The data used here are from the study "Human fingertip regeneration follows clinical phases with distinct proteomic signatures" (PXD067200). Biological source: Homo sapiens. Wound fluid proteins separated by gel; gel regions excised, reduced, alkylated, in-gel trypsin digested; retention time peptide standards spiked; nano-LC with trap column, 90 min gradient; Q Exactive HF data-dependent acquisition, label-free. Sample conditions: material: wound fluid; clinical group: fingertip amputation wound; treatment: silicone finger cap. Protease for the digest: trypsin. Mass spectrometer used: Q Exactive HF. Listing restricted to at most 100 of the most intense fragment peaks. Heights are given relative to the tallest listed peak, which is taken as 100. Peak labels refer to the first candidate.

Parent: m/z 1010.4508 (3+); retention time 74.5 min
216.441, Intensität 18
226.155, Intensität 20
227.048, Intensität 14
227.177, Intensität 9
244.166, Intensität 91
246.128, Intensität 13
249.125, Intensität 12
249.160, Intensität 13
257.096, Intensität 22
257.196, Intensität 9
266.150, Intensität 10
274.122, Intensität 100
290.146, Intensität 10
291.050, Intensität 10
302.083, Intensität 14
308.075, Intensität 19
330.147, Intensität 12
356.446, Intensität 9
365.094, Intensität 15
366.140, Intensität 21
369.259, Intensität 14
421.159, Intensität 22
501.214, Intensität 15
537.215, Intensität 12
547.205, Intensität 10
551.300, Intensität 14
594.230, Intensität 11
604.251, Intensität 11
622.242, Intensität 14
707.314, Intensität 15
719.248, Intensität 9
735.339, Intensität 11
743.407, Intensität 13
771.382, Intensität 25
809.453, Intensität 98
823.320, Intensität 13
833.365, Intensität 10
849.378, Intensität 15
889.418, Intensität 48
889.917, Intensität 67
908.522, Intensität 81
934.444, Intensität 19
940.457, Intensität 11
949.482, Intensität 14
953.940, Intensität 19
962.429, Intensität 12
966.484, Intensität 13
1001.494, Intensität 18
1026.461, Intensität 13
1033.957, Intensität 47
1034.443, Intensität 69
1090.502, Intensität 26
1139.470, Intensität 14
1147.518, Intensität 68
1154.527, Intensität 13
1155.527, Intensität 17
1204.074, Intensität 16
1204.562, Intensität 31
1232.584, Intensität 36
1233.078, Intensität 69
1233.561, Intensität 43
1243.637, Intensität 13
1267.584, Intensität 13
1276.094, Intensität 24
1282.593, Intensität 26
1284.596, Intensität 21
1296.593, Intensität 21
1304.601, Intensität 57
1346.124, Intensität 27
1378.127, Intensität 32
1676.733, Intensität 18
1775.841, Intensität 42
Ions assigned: nothing assigned
Best hit: not identified